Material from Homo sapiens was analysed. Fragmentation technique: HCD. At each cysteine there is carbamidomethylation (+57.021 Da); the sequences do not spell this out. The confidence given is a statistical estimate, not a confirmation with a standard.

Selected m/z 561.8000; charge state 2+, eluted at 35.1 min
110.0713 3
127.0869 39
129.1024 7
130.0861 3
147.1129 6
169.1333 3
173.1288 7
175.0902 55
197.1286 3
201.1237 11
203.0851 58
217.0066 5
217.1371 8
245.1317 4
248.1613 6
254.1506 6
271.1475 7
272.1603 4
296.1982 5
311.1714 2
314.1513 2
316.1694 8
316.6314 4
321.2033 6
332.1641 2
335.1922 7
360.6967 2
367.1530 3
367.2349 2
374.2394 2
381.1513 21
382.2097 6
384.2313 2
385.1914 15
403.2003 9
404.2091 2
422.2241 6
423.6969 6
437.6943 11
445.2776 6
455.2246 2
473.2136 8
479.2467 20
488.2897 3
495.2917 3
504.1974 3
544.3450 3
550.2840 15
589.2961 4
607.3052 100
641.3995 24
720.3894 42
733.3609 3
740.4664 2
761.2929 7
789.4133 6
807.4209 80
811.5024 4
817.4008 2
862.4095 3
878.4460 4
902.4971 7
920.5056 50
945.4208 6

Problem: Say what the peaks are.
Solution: 147.1129: y1, 248.1613: y2, 335.1922: y3, 422.2241: y4, 479.2467: y5, 550.2840: y6, 607.3052: y7, 720.3894: y8, 360.6967: y8++, 807.4209: y9, 920.5056: y10, 203.0851: b2, 316.1694: b3, 403.2003: b4, 129.1024: y1-H2O, 130.0861: y1-NH3, 589.2961: y7-H2O, 789.4133: y9-H2O, 902.4971: y10-H2O, 385.1914: b4-H2O, 175.0902: a2, 173.1288: int. LS-CO, 201.1237: int. LS, 217.1371: int. ML-CO, 245.1317: int. ML, 314.1513: int. MLS-H2O, 332.1641: int. MLS

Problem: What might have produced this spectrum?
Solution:
#1 AMLSLGAGSSTK (fairly high, 90%)

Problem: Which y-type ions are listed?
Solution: y1, y2, y3, y4, y5, y6, y7, y8, y9 and y10.

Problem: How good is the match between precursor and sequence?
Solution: Expected m/z 561.7948; deviation +9.2 ppm.

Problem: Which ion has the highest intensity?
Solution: Assignment for m/z 607.3052: y7, i.e. the last 7 residues (GAGSSTK), charge 1+.